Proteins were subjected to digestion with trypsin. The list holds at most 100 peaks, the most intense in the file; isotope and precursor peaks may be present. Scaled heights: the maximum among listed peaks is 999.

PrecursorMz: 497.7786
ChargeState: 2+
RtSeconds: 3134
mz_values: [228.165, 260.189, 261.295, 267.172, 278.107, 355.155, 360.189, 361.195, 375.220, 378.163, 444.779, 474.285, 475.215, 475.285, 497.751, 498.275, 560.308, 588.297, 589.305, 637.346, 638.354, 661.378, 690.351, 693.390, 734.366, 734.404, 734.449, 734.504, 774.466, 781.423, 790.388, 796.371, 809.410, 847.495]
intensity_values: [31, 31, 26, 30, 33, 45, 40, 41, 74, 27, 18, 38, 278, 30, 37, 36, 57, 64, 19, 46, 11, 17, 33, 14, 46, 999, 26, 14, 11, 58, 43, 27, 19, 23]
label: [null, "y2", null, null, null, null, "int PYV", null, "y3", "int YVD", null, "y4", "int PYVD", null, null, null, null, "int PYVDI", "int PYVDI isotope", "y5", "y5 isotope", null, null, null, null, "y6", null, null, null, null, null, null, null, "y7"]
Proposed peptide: FLPYVDIK 0.99
Mods: none; Elemental formula: C50H75N9O12; Precursor mass error: -10.9 ppm; Observed mass: 993.543 Da